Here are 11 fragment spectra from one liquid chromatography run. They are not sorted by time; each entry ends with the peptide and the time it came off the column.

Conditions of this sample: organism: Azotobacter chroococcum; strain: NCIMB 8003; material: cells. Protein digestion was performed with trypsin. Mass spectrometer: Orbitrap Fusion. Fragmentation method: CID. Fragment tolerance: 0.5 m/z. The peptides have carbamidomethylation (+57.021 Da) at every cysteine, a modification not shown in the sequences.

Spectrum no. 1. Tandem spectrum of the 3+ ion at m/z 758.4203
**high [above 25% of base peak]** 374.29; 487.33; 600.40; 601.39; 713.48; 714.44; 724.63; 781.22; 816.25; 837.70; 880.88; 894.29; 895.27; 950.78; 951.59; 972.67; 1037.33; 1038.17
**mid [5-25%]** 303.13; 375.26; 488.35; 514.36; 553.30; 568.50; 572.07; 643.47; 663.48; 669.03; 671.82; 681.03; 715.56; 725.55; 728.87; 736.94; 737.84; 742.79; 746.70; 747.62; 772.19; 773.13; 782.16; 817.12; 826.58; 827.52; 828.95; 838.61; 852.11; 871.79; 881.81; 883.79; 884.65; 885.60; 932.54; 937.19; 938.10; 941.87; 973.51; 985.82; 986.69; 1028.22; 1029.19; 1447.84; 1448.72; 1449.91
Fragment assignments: 303.13: y2+; 374.29: y3+; 375.26: y3+ isotope; 487.33: y4+; 488.35: y4+ isotope; 514.36: b5+; 600.40: y5+; 601.39: y5+ isotope; 643.47: b6+; 671.82: y12++; 713.48: y6+; 714.44: y6+ isotope; 724.63: b14++; 736.94: y13++; 781.22: b15++; 816.25: y15++; 826.58: y7+; 827.52: y7+ isotope; 837.70: b16++; 880.88: y16++; 894.29: b17++; 932.54: b9+; 937.19: y17++; 950.78: b18++; 972.67: y18++; 985.82: b19++; 1028.22: y19-H2O++; 1037.33: y19++; 1447.84: b14+
Peptide call: SIEALESAMSGDKQILLLAQR
Match confidence: 99%
Retention time: 73.6 min

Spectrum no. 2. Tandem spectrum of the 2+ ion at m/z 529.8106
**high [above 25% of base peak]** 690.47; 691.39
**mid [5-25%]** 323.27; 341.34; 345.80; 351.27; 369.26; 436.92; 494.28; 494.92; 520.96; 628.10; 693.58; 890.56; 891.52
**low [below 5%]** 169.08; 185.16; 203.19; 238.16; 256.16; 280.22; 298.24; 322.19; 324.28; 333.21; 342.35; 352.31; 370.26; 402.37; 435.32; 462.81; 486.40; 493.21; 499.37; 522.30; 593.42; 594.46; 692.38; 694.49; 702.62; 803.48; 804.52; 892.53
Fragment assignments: 238.16: b3-H2O+; 256.16: b3+; 322.19: y2+; 341.34: a4+; 345.80: y6++; 351.27: b4-H2O+; 352.31: b4-H2O+ isotope; 369.26: b4+; 370.26: b4+ isotope; 435.32: y3+; 436.92: y8-H2O++; 494.28: y9++; 520.96: p-H2O++; 522.30: y4+; 593.42: y5+; 594.46: y5+ isotope; 690.47: y6+; 691.39: y6+ isotope; 803.48: y7+; 804.52: y7+ isotope; 890.56: y8+; 891.52: y8+ isotope
Peptide call: APSLPASIFR
Match confidence: 99%
Retention time: 59.2 min

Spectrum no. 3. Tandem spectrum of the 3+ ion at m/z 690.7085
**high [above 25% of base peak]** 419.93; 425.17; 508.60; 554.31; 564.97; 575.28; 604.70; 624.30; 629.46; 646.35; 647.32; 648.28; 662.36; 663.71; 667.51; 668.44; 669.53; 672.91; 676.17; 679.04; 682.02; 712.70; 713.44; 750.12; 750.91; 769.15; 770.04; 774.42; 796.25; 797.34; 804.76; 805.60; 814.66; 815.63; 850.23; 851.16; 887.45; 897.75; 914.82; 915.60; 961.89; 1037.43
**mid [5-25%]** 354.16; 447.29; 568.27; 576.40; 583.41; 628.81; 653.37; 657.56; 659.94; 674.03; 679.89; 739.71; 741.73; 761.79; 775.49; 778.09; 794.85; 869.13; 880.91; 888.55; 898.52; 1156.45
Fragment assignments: 354.16: b3-H2O+; 419.93: y11+++; 425.17: b4-H2O+; 447.29: y4+; 508.60: y9++; 554.31: b5-H2O+; 564.97: y10++; 575.28: y5+; 576.40: y5+ isotope; 583.41: b10-H2O++; 628.81: y11++; 646.35: y6+; 647.32: y6+ isotope; 750.12: y13++; 774.42: y7+; 775.49: y7+ isotope; 814.66: y14++; 850.23: y15++; 887.45: y8+; 888.55: y8+ isotope; 914.82: y16++
Peptide call: ELEAEIEQLKLQAQNASR
Match confidence: 99%
Retention time: 61.5 min

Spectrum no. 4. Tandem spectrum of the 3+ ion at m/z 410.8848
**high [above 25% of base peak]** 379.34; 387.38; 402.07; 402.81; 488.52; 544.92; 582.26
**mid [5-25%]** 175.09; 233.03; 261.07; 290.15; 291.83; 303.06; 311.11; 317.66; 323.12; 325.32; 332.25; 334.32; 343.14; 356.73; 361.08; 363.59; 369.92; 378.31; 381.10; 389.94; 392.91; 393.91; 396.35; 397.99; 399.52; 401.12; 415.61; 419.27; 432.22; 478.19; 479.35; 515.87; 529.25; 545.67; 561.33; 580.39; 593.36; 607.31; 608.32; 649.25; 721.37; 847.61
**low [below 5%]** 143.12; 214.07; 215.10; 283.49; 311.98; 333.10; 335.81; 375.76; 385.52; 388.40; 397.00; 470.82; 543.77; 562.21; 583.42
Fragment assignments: 143.12: b2+; 175.09: y1+; 290.15: y2+; 291.83: y4++; 325.32: b6++; 387.38: y9+++; 401.12: y3-H2O+; 419.27: y3+; 479.35: y7-H2O++; 488.52: y7++; 529.25: b9++; 544.92: y8++; 580.39: y9++; 582.26: y4+; 583.42: y4+ isotope; 649.25: b6+
Peptide call: AALKQHYEDR
Match confidence: 99%
Retention time: 18.3 min

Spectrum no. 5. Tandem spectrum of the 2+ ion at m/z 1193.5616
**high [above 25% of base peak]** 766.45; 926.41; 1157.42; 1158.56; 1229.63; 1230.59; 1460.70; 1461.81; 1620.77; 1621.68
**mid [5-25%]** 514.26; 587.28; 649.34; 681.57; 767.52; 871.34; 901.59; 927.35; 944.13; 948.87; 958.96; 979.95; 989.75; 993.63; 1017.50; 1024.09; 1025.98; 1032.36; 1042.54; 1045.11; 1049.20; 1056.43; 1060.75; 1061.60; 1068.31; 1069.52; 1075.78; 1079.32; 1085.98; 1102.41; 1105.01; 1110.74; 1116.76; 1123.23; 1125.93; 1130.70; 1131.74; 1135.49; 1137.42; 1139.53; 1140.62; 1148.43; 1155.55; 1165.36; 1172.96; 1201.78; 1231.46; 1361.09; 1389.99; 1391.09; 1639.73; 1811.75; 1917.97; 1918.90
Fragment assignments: 766.45: y7+; 767.52: y7+ isotope; 926.41: y8+; 927.35: y8+ isotope; 979.95: y17++; 1017.50: b9+; 1024.09: b18++; 1130.70: b10+; 1131.74: b10+ isotope; 1139.53: y10-H2O+; 1140.62: y10-H2O+ isotope; 1157.42: y10+; 1158.56: y10+ isotope; 1229.63: b11+; 1230.59: b11+ isotope; 1460.70: b13+; 1461.81: b13+ isotope; 1620.77: b14+; 1621.68: b14+ isotope; 1639.73: y14+; 1811.75: y16+; 1917.97: b17+; 1918.90: b17+ isotope
Peptide call: VDNVFGDRNLVCACPSIESYA
Match confidence: 99%
Retention time: 71.7 min

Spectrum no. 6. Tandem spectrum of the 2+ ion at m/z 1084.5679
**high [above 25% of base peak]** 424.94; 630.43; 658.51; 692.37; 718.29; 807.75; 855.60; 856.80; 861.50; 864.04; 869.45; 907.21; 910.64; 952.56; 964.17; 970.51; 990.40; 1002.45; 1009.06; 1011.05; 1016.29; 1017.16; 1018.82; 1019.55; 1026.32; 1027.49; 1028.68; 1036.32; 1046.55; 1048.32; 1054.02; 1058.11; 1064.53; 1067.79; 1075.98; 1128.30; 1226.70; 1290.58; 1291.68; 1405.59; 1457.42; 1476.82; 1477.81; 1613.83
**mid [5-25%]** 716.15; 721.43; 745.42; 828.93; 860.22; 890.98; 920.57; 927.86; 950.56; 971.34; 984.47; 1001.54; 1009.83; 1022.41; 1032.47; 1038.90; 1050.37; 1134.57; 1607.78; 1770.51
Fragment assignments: 630.43: y6+; 692.37: b6+; 745.42: b7-H2O+; 807.75: y14++; 861.50: b8-NH3+; 864.04: y15++; 920.57: y16++; 964.17: y17++; 984.47: y9-NH3+; 1001.54: y9+; 1075.98: p-H2O++; 1290.58: y11+; 1405.59: y12+; 1476.82: y13+; 1477.81: y13+ isotope; 1613.83: y14+
Peptide call: QLSLLHADECLEEGTLIAR
Match confidence: 99%
Retention time: 65.3 min

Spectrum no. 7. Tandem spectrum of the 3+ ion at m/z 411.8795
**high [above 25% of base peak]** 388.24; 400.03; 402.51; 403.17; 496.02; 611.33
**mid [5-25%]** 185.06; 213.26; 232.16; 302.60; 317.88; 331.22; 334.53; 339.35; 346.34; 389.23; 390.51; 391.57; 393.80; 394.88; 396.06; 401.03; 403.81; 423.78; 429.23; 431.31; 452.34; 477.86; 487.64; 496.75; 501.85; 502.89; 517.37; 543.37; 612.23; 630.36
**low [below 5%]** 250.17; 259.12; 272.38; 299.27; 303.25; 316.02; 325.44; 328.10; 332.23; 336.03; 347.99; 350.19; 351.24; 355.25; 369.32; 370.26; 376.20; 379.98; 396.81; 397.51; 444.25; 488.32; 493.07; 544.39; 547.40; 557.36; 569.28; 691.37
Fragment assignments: 232.16: y2+; 302.60: y6++; 331.22: y3+; 346.34: y7++; 370.26: y4-H2O+; 388.24: y4+; 389.23: y4+ isotope; 393.80: y8-H2O++; 402.51: y8++; 423.78: b8++; 452.34: b9++; 496.02: y10++; 501.85: b10++; 517.37: y5+; 543.37: b5+; 544.39: b5+ isotope; 630.36: b6+; 691.37: y7+
Peptide call: DKDALSSEGVGR
Match confidence: 99%
Retention time: 27.8 min

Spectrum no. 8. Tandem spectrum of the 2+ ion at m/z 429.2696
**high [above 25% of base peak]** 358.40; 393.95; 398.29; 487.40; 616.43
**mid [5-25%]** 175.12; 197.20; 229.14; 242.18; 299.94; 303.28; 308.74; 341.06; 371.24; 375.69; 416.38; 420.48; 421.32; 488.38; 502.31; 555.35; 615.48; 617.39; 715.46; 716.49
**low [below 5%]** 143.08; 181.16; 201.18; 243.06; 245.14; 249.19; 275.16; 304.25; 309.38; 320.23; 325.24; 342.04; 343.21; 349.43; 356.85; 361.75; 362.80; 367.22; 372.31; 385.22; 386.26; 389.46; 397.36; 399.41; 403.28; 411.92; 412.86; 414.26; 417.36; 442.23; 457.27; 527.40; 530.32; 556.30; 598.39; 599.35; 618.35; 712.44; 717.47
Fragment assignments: 143.08: b2+; 175.12: y1+; 242.18: b3+; 299.94: y5-H2O++; 303.28: y2+; 308.74: y5++; 343.21: a4+; 358.40: y6++; 371.24: b4+; 372.31: b4+ isotope; 393.95: y7++; 398.29: y3-H2O+; 416.38: y3+; 417.36: y3+ isotope; 420.48: p-H2O++; 442.23: b5+; 487.40: y4+; 488.38: y4+ isotope; 555.35: b6+; 556.30: b6+ isotope; 599.35: y5-NH3+; 616.43: y5+; 617.39: y5+ isotope; 715.46: y6+; 716.49: y6+ isotope
Peptide call: AAVEALKR
Match confidence: 99%
Retention time: 21.8 min

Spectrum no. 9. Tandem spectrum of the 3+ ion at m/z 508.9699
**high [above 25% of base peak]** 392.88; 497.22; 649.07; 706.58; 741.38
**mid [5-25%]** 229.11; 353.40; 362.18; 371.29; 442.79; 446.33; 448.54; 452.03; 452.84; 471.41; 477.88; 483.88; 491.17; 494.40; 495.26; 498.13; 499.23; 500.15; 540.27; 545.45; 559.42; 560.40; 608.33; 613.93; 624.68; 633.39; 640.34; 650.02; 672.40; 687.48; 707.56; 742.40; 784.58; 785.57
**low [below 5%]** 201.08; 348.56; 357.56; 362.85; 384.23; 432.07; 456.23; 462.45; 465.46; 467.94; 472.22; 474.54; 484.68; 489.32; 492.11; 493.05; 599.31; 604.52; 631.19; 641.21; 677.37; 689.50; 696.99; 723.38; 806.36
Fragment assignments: 229.11: b2+; 371.29: b7++; 392.88: y7++; 446.33: y4+; 456.23: b4+; 483.88: b9++; 540.27: b10++; 559.42: y5+; 560.40: y5+ isotope; 633.39: b12++; 640.34: b6+; 641.21: b6+ isotope; 649.07: y12++; 687.48: y6+; 706.58: y13++; 723.38: b7-H2O+; 741.38: b7+; 742.40: b7+ isotope; 784.58: y7+; 785.57: y7+ isotope
Peptide call: LDARPSTPQLSVLK
Match confidence: 99%
Retention time: 46.9 min

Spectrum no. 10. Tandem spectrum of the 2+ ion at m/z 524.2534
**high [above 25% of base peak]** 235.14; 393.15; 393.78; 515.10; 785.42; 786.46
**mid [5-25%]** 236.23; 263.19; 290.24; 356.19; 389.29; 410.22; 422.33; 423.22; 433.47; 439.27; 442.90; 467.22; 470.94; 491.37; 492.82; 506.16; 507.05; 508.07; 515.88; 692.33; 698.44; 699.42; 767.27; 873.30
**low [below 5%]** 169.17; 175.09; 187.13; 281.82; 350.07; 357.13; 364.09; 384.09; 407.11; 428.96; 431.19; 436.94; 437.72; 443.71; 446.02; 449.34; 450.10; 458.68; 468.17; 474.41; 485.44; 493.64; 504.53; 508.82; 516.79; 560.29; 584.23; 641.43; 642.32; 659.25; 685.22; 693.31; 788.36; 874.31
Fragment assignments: 175.09: y1+; 235.14: a2+; 263.19: b2+; 290.24: y2+; 393.15: y7++; 442.90: y8++; 515.10: p-H2O++; 659.25: b6+; 698.44: y6+; 785.42: y7+; 786.46: y7+ isotope; 873.30: b8+; 874.31: b8+ isotope
Peptide call: YVSGDHVDR
Match confidence: 99%
Retention time: 19.2 min

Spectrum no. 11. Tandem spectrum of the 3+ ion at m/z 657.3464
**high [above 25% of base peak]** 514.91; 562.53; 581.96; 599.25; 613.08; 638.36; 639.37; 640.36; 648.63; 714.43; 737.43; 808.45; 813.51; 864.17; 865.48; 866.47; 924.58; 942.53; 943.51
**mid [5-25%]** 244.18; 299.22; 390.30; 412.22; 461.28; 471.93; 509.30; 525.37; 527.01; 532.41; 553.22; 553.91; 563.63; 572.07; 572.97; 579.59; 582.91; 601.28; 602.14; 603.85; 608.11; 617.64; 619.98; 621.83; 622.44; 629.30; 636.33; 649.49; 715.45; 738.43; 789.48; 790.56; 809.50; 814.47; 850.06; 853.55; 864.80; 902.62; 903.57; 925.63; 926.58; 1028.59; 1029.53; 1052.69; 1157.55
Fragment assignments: 244.18: y2+; 471.93: b8++; 509.30: y4+; 514.91: y9++; 553.22: b9++; 579.59: y10++; 581.96: b10++; 601.28: b5+; 617.64: b11++; 619.98: y11-H2O++; 629.30: y11++; 638.36: y5+; 714.43: b6+; 715.45: b6+ isotope; 737.43: y6+; 738.43: y6+ isotope; 808.45: y7+; 809.50: y7+ isotope; 813.51: b7+; 814.47: b7+ isotope; 864.17: b15++; 865.48: y8+; 866.47: y8+ isotope; 903.57: b16-H2O++; 942.53: b8+; 1028.59: y9+; 1157.55: y10+
Peptide call: RVETDLVEYGAVEQHPK
Match confidence: 99%
Retention time: 39.4 min